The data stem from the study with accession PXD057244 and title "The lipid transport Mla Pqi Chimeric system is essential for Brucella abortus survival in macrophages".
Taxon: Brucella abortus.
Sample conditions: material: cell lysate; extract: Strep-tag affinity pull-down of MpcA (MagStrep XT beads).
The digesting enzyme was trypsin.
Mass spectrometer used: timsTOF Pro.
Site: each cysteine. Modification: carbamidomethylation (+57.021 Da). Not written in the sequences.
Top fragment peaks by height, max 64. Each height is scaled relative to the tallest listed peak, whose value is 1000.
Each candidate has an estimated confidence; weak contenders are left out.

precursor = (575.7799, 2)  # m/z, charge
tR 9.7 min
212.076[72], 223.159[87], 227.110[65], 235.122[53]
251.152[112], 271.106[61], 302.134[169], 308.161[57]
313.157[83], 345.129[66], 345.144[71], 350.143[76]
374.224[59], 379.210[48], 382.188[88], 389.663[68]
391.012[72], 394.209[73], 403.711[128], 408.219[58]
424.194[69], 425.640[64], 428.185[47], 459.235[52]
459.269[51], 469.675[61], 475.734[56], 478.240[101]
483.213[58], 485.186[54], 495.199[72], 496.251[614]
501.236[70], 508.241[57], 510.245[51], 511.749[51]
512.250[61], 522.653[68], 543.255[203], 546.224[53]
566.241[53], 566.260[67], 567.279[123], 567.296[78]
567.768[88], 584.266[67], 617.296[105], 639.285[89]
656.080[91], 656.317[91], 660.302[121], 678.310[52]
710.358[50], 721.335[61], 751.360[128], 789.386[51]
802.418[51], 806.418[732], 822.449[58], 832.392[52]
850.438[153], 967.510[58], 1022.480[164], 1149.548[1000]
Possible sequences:
* AGSEPNVPHDK	0.90
Molecular formula: C48H75N15O18 | Monoisotopic mass: 1149.5415 Da | Mass error: +3.3 ppm | Share of listed intensity explained: 29% | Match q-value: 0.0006 | Taxon: Brucella abortus | Stretches of unproven order: A1-G2, S3-E4, P5-V7, P8-K11
Peak assignments: 345.144 (b4) | 403.711 (y7^2) | 459.235 (y8-18^2) | 478.240 (y4-18) | 496.251 (y4) | 511.749 (y9^2) | 512.250 (y9^2 M+1) | 789.386 (y7-17) | 806.418 (y7) | 1022.480 (y9)